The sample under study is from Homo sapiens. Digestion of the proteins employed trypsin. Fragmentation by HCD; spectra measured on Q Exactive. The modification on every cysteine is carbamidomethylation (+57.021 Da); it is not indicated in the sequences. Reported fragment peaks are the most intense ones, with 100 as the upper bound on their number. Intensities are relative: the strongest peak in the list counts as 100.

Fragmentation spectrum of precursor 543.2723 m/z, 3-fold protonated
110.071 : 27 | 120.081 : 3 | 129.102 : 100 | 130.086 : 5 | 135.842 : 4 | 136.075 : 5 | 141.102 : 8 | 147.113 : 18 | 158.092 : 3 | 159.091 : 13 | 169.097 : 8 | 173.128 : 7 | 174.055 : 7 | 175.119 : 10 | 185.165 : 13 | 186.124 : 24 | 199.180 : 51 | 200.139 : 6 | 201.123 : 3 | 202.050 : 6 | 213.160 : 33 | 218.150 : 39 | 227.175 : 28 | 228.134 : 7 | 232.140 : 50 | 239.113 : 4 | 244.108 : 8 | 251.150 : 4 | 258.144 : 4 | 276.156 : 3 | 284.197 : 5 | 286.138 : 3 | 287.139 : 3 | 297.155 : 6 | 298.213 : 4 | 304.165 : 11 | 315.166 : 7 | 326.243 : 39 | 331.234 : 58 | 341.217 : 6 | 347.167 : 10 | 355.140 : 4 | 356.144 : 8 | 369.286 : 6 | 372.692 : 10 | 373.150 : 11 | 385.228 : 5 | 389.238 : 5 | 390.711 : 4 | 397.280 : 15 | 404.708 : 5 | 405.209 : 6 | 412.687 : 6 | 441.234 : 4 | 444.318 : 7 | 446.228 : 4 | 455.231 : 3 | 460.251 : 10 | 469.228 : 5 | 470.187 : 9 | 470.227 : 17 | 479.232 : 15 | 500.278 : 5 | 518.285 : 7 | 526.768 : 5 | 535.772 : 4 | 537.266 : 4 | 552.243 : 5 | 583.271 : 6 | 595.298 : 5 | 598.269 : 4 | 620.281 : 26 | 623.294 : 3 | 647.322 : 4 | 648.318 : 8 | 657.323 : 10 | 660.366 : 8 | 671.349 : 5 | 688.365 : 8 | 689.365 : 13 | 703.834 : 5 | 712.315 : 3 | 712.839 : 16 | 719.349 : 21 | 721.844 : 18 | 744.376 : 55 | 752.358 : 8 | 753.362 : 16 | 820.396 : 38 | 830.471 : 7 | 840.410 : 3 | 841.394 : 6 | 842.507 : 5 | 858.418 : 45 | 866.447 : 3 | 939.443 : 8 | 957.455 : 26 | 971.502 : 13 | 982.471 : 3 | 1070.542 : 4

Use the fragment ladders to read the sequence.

With a charge of 3+, the precursor at m/z 543.2723 amounts to 1626.795 Da as a neutral molecule.

In the y series, reading runs from the C-terminus and begins at water plus a proton (19.018):
y1 175.119: +156.101 = R
y2 232.140: +57.021 = G
y3 347.167: +115.027 = maybe D
y4 460.251: +113.084 = L/I
y5 620.281: +160.030 = C(+57.02)
y6 719.349: +99.068 = V
y7 820.396: +101.047 = T
y8 957.455: +137.059 = H
y9 1070.542: +113.087 = L/I
Taking the last y ion from MH+ leaves 557.26 = a gap, not read here

Stepping through the b ions from the N-terminus, beginning from a proton (1.007):
b2 186.124: +185.117 = maybe G + K; order not shown
b3 315.166: +129.042 = E
b(n) 671.349: +356.183 = a gap, not read here

From b 315.166, y 1070.542 and the neutral mass: 243.10 = maybe D + Q, or E + N, or G + W; order not shown

Result: (185.117 Da)E(243.10 Da)LHTVCL(115.027 Da)GR, incomplete where a mass is shown. L is written for L/I.

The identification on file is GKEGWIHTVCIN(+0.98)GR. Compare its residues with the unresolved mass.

185.117: GK, 185.116 by calculation
243.10: GW, 243.101 by calculation
115.027: N(+0.98), 115.027 by calculation
Calculated mass 1626.794 Da; observed 1626.795 Da.

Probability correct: 0.99
Peak identities: 175.119: y1 | 232.140: y2 | 347.167: y3 | 460.251: y4 | 620.281: y5 | 719.349: y6 | 820.396: y7 | 957.455: y8 | 479.232: y8²⁺ | 1070.542: y9 | 535.772: y9²⁺ | 657.323: y11²⁺ | 721.844: y12²⁺ | 186.124: b2 | 315.166: b3 | 671.349: b6 | 404.708: b7²⁺ | 455.231: b8²⁺ | 158.092: y1-NH3 | 939.443: y8-H2O | 470.227: y8-H2O²⁺ | 526.768: y9-H2O²⁺ | 648.318: y11-H2O²⁺ | 712.839: y12-H2O²⁺ | 169.097: b2-NH3 | 297.155: b3-H2O | 446.228: b8-H2O²⁺ | 537.266: precursor-H2O³⁺ | 286.138: int. IN(+0.98)G | 355.140: int. EGW-H2O | 373.150: int. EGW | 110.071: imm(H) | 159.091: imm(W)